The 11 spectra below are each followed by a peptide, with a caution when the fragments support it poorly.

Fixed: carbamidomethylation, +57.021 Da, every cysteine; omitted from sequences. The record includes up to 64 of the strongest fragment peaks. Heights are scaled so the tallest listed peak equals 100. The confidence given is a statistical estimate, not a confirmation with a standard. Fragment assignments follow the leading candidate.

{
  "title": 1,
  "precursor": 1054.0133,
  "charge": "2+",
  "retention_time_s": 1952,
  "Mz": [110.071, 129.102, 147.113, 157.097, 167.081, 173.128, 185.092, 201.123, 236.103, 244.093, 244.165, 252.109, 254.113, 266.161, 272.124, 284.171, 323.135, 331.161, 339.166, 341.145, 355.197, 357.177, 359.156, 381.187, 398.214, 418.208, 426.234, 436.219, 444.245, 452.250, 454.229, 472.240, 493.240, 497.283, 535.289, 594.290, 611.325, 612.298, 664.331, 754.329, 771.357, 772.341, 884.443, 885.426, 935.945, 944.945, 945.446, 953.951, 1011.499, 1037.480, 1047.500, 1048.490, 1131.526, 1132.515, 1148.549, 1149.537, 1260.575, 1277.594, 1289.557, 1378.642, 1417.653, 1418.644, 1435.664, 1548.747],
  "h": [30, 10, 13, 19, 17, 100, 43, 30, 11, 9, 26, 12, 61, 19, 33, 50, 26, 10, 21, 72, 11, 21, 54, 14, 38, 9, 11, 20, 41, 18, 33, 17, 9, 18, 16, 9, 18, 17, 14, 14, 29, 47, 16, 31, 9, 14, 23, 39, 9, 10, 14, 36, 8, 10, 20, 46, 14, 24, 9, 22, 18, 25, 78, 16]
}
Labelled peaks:
ion	m/z
y1 +K	147.113
y2 +H	284.171
y3 +N	398.214
y4 +V	497.283
y6 +CN[+0.9840]	772.341
y7 +I	885.426
y8 +Y	1048.490
y9 +T	1149.537
y10 +Q	1277.594
y11 +T	1378.642
y12 +G	1435.664
y13 +L	1548.747
y17^2+	953.951
b2 +TV	201.123
b5 +PSS	472.240
y1-H2O	129.102
y2-H2O	266.161
y3-NH3	381.187
y9-H2O	1131.526
y9-NH3	1132.515
y10-NH3	1260.575
y12-H2O	1417.653
y12-NH3	1418.644
y17-H2O^2+	944.945
y17-NH3^2+	945.446
b5-H2O	454.229
a2	173.128
a5	444.245
PS-CO internal	157.097
PS-H2O internal	167.081
PS internal	185.092
NH internal	252.109
PSS-H2O internal	254.113
PSS internal	272.124
TQT internal	331.161
PSSS internal	359.156
immonium H	110.071
What it could be:
1. TVPSSSLGTQTYICN[+0.9840]VNHK (0.70)
2. TVPSSSLGTQ[+0.9840]TYICNVNHK (0.25)
The site of the modification is ambiguous.

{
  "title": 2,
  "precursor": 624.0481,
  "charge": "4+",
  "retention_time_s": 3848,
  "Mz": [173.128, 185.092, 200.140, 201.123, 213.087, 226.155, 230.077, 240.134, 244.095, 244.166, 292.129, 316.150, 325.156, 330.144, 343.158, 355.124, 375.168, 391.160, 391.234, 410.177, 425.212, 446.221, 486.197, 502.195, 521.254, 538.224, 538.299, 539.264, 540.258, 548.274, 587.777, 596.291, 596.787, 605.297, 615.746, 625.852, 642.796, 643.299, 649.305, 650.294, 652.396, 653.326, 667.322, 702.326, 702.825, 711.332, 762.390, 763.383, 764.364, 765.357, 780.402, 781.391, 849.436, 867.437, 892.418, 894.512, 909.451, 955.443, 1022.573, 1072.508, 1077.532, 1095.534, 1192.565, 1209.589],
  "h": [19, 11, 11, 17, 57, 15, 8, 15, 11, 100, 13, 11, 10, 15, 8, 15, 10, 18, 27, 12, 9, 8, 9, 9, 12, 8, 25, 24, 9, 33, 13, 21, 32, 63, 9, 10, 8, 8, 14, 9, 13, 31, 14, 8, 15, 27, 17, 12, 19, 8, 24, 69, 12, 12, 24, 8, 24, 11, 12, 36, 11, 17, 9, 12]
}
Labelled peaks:
ion	m/z
y2 +PK	244.166
y3 +F	391.234
y4 +F	538.299
y5 +D	653.326
y6 +Q	781.391
y7 +Q	909.451
y8 +Y	1072.508
y10^2+ +PD	642.796
b5	539.264
b6 +Q	667.322
b7 +I	780.402
b8 +S	867.437
b10 +LD	1095.534
b10^2+	548.274
b11 +N	1209.589
b11^2+	605.297
b13^2+ +PD	711.332
y2-H2O	226.155
y6-NH3	764.364
y7-NH3	892.418
y7-H2O^2+	446.221
b2-H2O	240.134
b5-H2O	521.254
b6-H2O	649.305
b6-NH3	650.294
b6-H2O^2+	325.156
b7-H2O	762.390
b7-NH3	763.383
b8-H2O	849.436
b8-H2O^2+	425.212
b10-H2O	1077.532
b11-NH3	1192.565
b11-H2O^2+	596.291
b11-NH3^2+	596.787
b13-H2O^2+	702.326
b13-NH3^2+	702.825
IS-CO internal	173.128
PD-CO internal	185.092
IS internal	201.123
PD internal	213.087
DN internal	230.077
QD internal	244.095
YQ internal	292.129
SLD internal	316.150
QDF internal	391.160
GSHQ internal	410.177
y10^2+ 13C	643.299
What it could be:
1. Q[+0.9840]KGSHQISLDNPDYQQDFFPK (0.95)

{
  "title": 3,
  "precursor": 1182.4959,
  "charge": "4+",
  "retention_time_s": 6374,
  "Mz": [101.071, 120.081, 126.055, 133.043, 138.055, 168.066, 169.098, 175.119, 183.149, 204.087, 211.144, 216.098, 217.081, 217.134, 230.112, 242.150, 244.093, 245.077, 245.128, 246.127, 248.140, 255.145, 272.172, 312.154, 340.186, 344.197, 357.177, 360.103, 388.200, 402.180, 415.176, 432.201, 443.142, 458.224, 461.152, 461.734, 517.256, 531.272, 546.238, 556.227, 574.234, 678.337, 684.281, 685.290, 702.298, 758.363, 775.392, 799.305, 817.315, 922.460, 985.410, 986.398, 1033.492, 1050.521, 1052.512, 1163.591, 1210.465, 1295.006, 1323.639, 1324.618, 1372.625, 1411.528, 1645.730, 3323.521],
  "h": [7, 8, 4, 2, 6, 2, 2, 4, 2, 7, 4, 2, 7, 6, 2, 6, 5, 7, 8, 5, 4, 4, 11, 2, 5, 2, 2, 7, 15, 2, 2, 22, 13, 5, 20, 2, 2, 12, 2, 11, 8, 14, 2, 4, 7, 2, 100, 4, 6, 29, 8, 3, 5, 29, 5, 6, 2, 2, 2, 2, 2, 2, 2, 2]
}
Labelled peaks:
ion	m/z
y1 +R	175.119
y2 +P	272.172
y3 +C	432.201
y4 +V	531.272
y5 +F	678.337
y6 +P	775.392
y6^2+	388.200
y7 +F	922.460
y7^2+	461.734
y8 +Q	1050.521
y9 +I	1163.591
y10 +C	1323.639
b2 +DE	245.077
b3 +D	360.103
b4 +T	461.152
b5 +L	574.234
b6 +Q	702.298
b7 +D	817.315
b9 +PA	985.410
y2-NH3	255.145
y3-NH3	415.176
y6-NH3	758.363
y8-NH3	1033.492
y8-NH3^2+	517.256
b4-H2O	443.142
b5-H2O	556.227
b6-H2O	684.281
b7-H2O	799.305
a2	217.081
a5	546.238
PA internal	169.098
PL-CO internal	183.149
PL internal	211.144
SQ internal	216.098
FP-CO internal	217.134
LQ internal	242.150
QD internal	244.093
FP internal	245.128
PLE internal	340.186
PFV internal	344.197
LQD internal	357.177
CIQ internal	402.180
DTLQ internal	458.224
immonium Q	101.071
immonium F	120.081
immonium C(cam)	133.043
What it could be:
1. DEDTLQDPAPLECGQGFSQQENGHCMDTNECIQFPFVCPR (0.90)

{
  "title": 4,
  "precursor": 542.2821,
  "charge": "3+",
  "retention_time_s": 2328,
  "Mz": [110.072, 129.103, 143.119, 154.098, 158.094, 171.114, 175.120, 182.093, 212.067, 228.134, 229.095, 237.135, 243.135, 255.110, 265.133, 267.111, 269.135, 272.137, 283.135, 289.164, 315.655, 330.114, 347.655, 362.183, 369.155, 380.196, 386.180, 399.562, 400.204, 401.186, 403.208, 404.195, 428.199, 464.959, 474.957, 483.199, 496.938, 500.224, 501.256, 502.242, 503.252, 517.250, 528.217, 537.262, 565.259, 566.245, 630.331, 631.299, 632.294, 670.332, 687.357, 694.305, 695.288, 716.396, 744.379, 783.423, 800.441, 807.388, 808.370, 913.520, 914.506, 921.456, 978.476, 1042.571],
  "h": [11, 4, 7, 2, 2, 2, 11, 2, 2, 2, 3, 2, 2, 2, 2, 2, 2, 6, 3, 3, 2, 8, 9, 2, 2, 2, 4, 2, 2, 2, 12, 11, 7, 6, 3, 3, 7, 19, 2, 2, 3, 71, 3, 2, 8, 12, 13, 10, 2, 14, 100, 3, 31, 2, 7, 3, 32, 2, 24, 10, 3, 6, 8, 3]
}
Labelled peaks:
ion	m/z
y1 +R	175.120
y2 +N	289.164
y3 +N	403.208
y4 +N	517.250
y5 +I	630.331
y6 +G	687.357
y7 +L	800.441
y8 +L	913.520
y9 +E	1042.571
y1-NH3	158.094
y2-NH3	272.137
y3-NH3	386.180
y4-NH3	500.224
y6-NH3	670.332
y7-NH3	783.423
b2-H2O	182.093
b3-NH3	330.114
b4-H2O	428.199
b5-H2O	565.259
b5-NH3	566.245
b5-H2O^2+	283.135
b6-H2O	694.305
b6-NH3	695.288
b6-H2O^2+	347.655
b7-H2O	807.388
b7-NH3	808.370
b7-H2O^2+	404.195
b8-NH3	921.456
b9-NH3	978.476
LG-CO internal	143.119
LG internal	171.114
IN internal	228.134
NN internal	229.095
VH internal	237.135
EL internal	243.135
HE internal	267.111
HEL-H2O internal	362.183
HEL internal	380.196
immonium H	110.072
What it could be:
1. QAM[+15.9949]VHELLGINNNR (0.99)

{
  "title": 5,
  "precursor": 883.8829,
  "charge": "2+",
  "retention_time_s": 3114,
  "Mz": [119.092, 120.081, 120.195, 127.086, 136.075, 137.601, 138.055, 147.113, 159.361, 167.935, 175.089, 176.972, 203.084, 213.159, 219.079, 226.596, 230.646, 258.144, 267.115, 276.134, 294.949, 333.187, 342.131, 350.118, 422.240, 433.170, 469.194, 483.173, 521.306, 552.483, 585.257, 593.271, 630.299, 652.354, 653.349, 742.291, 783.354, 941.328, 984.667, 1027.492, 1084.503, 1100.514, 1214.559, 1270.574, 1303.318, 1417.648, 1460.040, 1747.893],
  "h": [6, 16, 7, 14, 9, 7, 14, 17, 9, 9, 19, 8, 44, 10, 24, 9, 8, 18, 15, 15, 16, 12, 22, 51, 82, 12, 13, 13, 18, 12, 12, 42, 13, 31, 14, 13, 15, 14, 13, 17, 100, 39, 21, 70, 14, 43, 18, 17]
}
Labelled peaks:
ion	m/z
y1 +K	147.113
y3 +FQ	422.240
y4 +V	521.306
y5 +M	652.354
y8 +PYD	1027.492
y9 +G	1084.503
y11 +GE	1270.574
y12 +F	1417.648
b2 +AM	203.084
b3 +M[+15.9949]	350.118
y2-NH3	258.144
a2	175.089
FQ internal	276.134
GPYD internal	433.170
MM[+15.9949]FG internal	483.173
immonium F	120.081
immonium Y	136.075
What it could be:
1. AMM[+15.9949]FGEGPYDMVFQK (0.75)
2. AM[+15.9949]MFGEGPYDMVFQK (0.25)
The site of the modification is ambiguous.

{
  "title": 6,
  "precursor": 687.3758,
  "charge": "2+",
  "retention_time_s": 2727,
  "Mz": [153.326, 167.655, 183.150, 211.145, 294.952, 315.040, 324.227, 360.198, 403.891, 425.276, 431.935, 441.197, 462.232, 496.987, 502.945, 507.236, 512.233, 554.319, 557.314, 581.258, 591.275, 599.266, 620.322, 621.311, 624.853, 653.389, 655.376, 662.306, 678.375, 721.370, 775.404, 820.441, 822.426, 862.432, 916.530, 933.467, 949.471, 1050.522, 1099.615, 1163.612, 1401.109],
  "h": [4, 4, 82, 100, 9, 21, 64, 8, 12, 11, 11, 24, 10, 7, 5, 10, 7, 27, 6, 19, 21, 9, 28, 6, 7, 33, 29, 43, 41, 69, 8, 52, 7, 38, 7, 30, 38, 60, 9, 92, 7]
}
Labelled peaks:
ion	m/z
y3 +NAR	360.198
y4 +M[+15.9949]	507.236
y5 +L	620.322
y6 +T	721.370
y7 +V	820.441
y8 +E	949.471
y9 +T	1050.522
y10 +L	1163.612
b2 +PI	211.145
b3 +L	324.227
b4 +T	425.276
b5 +E	554.319
b6 +V	653.389
y10-CH4SO	1099.615
a2	183.150
precursor-CH4SO^2+	655.376
precursor-H2O^2+	678.375
What it could be:
1. PILTEVTLM[+15.9949]NAR (0.99)

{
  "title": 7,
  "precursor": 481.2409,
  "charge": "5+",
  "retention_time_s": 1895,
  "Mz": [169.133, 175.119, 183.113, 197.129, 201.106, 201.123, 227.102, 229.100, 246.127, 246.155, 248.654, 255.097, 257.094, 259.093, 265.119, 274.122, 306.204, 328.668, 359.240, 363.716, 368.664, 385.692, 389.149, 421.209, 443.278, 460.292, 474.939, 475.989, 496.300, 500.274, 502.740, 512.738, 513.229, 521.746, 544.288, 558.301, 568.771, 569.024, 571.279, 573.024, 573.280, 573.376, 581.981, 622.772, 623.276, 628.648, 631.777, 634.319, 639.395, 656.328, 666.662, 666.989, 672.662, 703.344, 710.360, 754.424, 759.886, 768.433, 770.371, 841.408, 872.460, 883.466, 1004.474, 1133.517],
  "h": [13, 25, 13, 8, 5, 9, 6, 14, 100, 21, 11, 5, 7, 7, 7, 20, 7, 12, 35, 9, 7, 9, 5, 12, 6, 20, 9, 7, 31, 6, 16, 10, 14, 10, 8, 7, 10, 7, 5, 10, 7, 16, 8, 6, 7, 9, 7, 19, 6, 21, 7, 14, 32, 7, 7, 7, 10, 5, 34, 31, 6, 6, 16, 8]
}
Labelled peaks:
ion	m/z
y1 +R	175.119
y2 +A	246.155
y3 +L	359.240
y4 +H	496.300
y4^2+	248.654
y5 +C	656.328
y5^2+	328.668
y6 +N	770.371
y6^2+	385.692
y7 +A	841.408
y7^2+	421.209
y8 +Y	1004.474
y8^2+	502.740
y9 +E	1133.517
y10^2+ +E	631.777
y16^3+	634.319
y17^3+ +D	672.662
y18^3+ +L	710.360
b2 +LC	274.122
y10-H2O^2+	622.772
y10-NH3^2+	623.276
a2	246.127
PV-CO internal	169.133
PV internal	197.129
EE internal	259.093
CLD internal	389.149
What it could be:
1. LCLDGTRKPVEEYANCHLAR (0.99)

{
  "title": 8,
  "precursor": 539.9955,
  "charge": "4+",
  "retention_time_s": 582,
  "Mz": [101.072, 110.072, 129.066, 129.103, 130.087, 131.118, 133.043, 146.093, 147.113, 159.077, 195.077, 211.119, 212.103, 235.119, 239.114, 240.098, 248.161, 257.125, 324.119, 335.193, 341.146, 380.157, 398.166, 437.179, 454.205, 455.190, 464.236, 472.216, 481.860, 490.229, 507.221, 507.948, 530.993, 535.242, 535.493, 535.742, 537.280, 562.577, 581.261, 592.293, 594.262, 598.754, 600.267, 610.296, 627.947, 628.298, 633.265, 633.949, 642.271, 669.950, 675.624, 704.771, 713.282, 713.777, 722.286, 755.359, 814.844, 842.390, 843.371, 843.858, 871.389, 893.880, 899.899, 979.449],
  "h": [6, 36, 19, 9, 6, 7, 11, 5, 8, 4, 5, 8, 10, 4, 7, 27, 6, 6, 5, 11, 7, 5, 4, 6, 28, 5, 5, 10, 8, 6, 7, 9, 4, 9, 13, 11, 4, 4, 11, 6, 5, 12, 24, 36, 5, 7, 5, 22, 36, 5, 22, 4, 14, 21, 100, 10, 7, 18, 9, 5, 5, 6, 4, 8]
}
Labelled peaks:
ion	m/z
y1 +K	147.113
y2 +T	248.161
y3 +S	335.193
y4 +E	464.236
y5 +Q	592.293
y6 +Y	755.359
y7 +S	842.390
y8 +H	979.449
y8^2+	490.229
y10^2+ +GC	598.754
y11^2+ +S	642.271
y12^2+ +C	722.286
y12^3+	481.860
y1-H2O	129.103
y1-NH3	130.087
y11-H2O^2+	633.265
y12-H2O^2+	713.282
y12-NH3^2+	713.777
b11-NH3^2+	581.261
a2	159.077
precursor-H2O^4+	535.493
precursor-NH3^4+	535.742
immonium Q	101.072
immonium H	110.072
immonium C(cam)	133.043
What it could be:
1. [+42.0106]-GSSAKIKCSGCHSYQESTK (0.90)

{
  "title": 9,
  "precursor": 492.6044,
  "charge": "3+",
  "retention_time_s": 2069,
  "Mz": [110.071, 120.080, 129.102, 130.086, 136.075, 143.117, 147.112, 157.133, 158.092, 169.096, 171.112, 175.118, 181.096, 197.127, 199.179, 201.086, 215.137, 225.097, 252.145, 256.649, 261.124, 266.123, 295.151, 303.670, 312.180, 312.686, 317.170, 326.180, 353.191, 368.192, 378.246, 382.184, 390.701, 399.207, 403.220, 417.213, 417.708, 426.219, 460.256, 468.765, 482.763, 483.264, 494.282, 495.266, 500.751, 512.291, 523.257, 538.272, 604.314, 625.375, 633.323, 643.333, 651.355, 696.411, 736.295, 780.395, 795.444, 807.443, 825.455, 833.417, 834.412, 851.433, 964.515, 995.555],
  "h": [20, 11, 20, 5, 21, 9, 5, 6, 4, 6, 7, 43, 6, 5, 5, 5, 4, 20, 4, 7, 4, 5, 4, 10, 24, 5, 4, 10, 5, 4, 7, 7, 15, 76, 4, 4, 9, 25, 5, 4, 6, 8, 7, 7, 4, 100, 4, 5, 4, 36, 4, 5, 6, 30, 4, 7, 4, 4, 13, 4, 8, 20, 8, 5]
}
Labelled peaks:
ion	m/z
y1 +R	175.118
y2 +H	312.180
y3 +S	399.207
y4 +L	512.291
y4^2+	256.649
y5 +L	625.375
y6 +A	696.411
y7 +E	825.455
y9 +GL	995.555
b3 +KSH	353.191
b5 +QG	538.272
b6 +L	651.355
b6^2+	326.180
b7 +E	780.395
b7^2+	390.701
b8 +A	851.433
b8^2+	426.219
b9 +L	964.515
b9^2+	482.763
y1-NH3	158.092
y2-NH3	295.151
y3-NH3	382.184
y4-H2O	494.282
y4-NH3	495.266
y7-H2O	807.443
b5-NH3^2+	261.124
b8-H2O	833.417
b8-NH3	834.412
b8-H2O^2+	417.213
b8-NH3^2+	417.708
GL-CO internal	143.117
GL internal	171.112
EA internal	201.086
SH internal	225.097
HQ internal	266.123
immonium H	110.071
What it could be:
1. KSHQGLEALLSHR (0.99)

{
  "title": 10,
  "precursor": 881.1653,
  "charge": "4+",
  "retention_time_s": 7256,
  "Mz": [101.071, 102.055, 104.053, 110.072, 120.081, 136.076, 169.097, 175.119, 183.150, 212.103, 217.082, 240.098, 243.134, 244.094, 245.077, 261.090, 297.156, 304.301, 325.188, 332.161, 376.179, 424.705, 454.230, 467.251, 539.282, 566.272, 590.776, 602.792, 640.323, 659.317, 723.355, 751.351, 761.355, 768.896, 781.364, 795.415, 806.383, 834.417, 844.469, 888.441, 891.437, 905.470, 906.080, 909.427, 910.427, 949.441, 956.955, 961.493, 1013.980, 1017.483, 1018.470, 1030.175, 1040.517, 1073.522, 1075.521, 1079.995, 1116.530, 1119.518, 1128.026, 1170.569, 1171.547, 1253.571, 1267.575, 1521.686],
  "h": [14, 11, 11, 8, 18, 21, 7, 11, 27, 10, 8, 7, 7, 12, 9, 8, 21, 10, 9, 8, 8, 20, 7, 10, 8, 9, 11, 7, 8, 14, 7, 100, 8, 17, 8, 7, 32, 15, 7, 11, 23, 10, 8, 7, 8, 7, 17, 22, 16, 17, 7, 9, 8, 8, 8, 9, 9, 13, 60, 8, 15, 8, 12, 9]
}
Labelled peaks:
ion	m/z
y1 +R	175.119
y8	888.441
y15^2+	768.896
y16^2+ +M	834.417
y17^2+ +N	891.437
y18^2+ +M	956.955
y19^2+ +N	1013.980
y21^2+ +PM	1128.026
y22^2+ +S	1171.547
y22^3+	781.364
y25^3+ +PNY	906.080
b3 +PYA	332.161
b7	659.317
b8 +F	806.383
b10 +PN	1017.483
b12 +YS	1267.575
b30^3+	1018.470
y21-NH3^2+	1119.518
PN internal	212.103
immonium Q	101.071
immonium M	104.053
immonium H	110.072
immonium F	120.081
immonium Y	136.076
What it could be:
1. PYAAGAQFPNYSPMNMNMGVNVAAHHGPGAFFR (0.90)

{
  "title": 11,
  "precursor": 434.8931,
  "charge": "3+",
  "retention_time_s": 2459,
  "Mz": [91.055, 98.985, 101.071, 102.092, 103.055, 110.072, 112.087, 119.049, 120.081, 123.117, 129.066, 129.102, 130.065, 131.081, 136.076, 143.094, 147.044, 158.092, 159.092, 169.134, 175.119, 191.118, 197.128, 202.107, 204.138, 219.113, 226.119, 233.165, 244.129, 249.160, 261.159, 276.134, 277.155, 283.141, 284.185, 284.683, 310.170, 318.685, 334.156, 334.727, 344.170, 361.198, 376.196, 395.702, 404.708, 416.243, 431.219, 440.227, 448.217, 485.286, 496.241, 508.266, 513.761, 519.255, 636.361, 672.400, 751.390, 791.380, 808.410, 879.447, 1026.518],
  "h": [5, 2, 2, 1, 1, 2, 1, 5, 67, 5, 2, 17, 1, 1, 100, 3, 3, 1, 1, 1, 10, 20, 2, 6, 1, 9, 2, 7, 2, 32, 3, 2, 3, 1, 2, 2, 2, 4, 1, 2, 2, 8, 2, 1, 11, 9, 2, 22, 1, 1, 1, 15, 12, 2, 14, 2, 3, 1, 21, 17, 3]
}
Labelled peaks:
ion	m/z
y1 +R	175.119
y2 +W	361.198
y3 +F	508.266
y4 +K	636.361
y4^2+	318.685
y5 +D	751.390
y5^2+	376.196
y6 +G	808.410
y6^2+	404.708
y7 +A	879.447
y7^2+	440.227
y8 +F	1026.518
y8^2+	513.761
b2 +YI	277.155
y1-NH3	158.092
y2-NH3	344.170
y4-NH3^2+	310.170
y6-NH3	791.380
y6-H2O^2+	395.702
y7-H2O^2+	431.219
a2	249.160
AG-CO internal	101.071
AG internal	129.066
FA-CO internal	191.118
FA internal	219.113
IF-CO internal	233.165
DK internal	244.129
IF internal	261.159
FAG internal	276.134
FW internal	334.156
GDKF internal	448.217
immonium R-NH3	112.087
immonium F	120.081
immonium Y	136.076
immonium W	159.092
What it could be:
1. YIFAGDKFWR (0.99)

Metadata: Species of origin: Homo sapiens. Fragmentation type: HCD.